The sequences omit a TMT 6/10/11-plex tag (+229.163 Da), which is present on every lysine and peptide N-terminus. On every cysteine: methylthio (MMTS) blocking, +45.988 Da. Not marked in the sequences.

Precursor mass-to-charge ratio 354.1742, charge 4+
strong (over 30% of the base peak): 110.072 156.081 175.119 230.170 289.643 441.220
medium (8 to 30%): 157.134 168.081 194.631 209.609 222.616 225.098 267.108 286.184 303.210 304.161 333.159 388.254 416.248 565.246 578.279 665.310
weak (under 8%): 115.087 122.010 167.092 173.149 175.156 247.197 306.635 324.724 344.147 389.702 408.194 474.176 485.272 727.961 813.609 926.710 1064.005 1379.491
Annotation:
y1 +R	175.119
y2 +E	304.161
y3 +H	441.220
y4 +H	578.279
y4^2	289.643
y5 +S	665.310
y5^2	333.159
y6^2 +L	389.702
b1 +W	416.248
b2 +C	565.246
a1	388.254
int. SH	225.098
int. HE	267.108
immonium H	110.072
tag ion	230.170
Peptide call: WCALSHHER - near certain, 99%
Calculated mass: 1412.6644 Da
Precursor mass error: +2.3 ppm
Intensity explained: 62%
Backbone bonds with an ion: 8 of 8

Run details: Derived from Oryctolagus cuniculus. The sample: strain: New Zealand White; material: left ventricular myocardium; tmt channels: daunorubicin-treated and saline control, 3 animals each. Peptides were generated by digestion with trypsin. Tandem mass spectra were obtained on Q Exactive by means of HCD fragmentation.